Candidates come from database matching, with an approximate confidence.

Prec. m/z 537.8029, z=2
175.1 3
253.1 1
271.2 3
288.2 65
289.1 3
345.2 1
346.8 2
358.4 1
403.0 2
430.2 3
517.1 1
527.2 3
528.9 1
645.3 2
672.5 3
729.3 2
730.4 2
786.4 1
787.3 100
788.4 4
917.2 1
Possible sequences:
#1 [TMT6plex]-AELEDLR 0.55
#2 [TMT6plex]-AEIEDIR 0.20
#3 [TMT6plex]-AEIEDLR 0.20
Measured neutral mass: 1073.591 Da
Marked peaks for the leading candidate:
175.1,y1
288.2,y2
430.2,b2
672.5,b4
787.3,b5
271.2,y2-NH3
788.4,b5 isotope

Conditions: Species in the dataset: Homo sapiens and Mus musculus. The study asks how the CTLH (GID) ubiquitin ligase complex, directed by YPEL5, eliminates RNA-regulatory proteins during late erythropoiesis. These runs are the 12 basic reversed-phase fractions of one TMT-multiplexed proteomics experiment on sorted blood reticulocytes, apparently comparing mice deficient in UBE2H or MAEA (CTLH pathway components) with controls. The sample: material: sorted blood reticulocytes; method: TMT multiplexed, SPS-MS3 with FAIMS; fraction: BPRP fraction 05. The digest was prepared with trypsin. Spectra were acquired by CID fragmentation. Fragment masses are of low resolution, good to about 0.5 m/z.